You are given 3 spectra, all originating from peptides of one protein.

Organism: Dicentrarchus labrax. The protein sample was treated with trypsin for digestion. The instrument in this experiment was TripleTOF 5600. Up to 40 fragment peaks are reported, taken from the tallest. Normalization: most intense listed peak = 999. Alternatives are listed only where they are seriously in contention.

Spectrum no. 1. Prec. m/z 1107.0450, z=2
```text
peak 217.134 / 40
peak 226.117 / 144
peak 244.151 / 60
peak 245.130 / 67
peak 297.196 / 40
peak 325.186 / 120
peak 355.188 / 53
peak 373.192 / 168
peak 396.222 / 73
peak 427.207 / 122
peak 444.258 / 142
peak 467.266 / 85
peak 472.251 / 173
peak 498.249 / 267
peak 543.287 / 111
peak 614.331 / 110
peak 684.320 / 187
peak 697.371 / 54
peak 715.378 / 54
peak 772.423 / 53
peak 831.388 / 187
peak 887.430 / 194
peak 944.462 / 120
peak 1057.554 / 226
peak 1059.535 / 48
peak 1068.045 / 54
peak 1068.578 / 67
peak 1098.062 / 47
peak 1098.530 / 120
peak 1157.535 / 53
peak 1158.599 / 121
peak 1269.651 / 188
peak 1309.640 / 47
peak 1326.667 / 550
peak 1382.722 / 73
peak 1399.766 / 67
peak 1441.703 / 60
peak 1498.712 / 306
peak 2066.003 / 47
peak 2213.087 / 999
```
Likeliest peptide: FPQVAATGDGPDIIFWAHDR [high]
What each peak is:
217.134  a2
245.130  b2
325.186  PQV internal
373.192  b3
427.207  y3
467.266  PQVAA internal
472.251  b4
498.249  y4
543.287  b5
614.331  b6
684.320  y5
697.371  b7-H2O
715.378  b7
831.388  y6
887.430  b9
944.462  b10
1057.554  y8
1098.530  parent-NH3 2+
1269.651  y10
1309.640  y11-NH3
1326.667  y11
1382.722  b14
1441.703  y12
1498.712  y13
2066.003  y19
2213.087  parent

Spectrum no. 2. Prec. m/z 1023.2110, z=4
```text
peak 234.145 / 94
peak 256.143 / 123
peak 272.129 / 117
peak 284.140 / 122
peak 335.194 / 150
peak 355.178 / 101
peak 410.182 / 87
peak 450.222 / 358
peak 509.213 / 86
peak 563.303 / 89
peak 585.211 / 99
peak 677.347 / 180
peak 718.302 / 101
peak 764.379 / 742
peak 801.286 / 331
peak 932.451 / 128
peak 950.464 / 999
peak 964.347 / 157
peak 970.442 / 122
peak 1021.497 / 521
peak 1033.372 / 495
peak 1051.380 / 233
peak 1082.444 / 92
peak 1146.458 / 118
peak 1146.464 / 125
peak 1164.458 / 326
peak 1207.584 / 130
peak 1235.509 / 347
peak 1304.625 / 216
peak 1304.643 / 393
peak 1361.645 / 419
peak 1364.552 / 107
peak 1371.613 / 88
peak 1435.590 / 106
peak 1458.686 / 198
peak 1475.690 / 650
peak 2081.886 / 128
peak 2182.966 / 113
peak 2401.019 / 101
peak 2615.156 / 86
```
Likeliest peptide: HM[Oxidation]NADTDYSIAEAAFNKGETAM[Oxidation]TINGPWAWSNIDTSK [high]
What each peak is:
234.145  y2
256.143  PW-CO internal
284.140  PW internal
335.194  y3
355.178  PWA internal
450.222  y4
563.303  y5
585.211  b5
677.347  y6
718.302  b13 2+
764.379  y7
801.286  b7
932.451  y8-H2O
950.464  y8
964.347  b8
1021.497  y9
1033.372  b9-H2O
1051.380  b9
1146.458  b10-H2O
1164.458  b10
1207.584  y10
1235.509  b11
1304.625  y11
1361.645  y12
1364.552  b12
1435.590  b13
1458.686  y13-NH3
1475.690  y13
2081.886  b19
2182.966  b20
2401.019  b22
2615.156  b24

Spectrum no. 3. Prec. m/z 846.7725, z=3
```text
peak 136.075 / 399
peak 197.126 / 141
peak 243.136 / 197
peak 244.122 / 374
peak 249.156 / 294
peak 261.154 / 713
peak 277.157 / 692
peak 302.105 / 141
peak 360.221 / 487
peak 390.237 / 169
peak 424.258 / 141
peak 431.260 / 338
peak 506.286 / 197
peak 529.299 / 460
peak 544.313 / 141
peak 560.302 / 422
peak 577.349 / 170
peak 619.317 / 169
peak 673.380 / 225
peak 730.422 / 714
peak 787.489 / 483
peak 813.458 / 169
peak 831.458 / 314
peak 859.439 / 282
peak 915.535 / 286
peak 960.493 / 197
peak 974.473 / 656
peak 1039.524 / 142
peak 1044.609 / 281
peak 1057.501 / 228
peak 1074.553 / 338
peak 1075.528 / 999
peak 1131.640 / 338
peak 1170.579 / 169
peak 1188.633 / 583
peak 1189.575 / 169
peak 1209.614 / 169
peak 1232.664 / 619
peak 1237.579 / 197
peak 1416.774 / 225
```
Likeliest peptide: ELAKEFLENYLLTDEGLEAVNK [high]
What each peak is:
136.075  imm. Y
243.136  b2
261.154  y2
277.157  b5-H2O 2+
360.221  y3
390.237  YLL internal
424.258  b4-H2O
431.260  y4
560.302  y5
619.317  b10 2+
673.380  y6
730.422  y7
813.458  b7-H2O
831.458  b7
859.439  y8
960.493  b8
974.473  y9
1057.501  b9-NH3
1074.553  b9
1075.528  y10
1170.579  y11-H2O
1188.633  y11

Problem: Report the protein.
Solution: Maltose/maltodextrin-binding periplasmic protein (malE, P0AEX9, Escherichia coli).

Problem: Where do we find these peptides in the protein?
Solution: FPQVAATGDGPDIIFWAHDR (73-92), HMNADTDYSIAEAAFNKGETAMTINGPWAWSNIDTSK (229-265), ELAKEFLENYLLTDEGLEAVNK (300-321).

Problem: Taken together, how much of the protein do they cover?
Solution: covered=79; length=396 residues; coverage=20%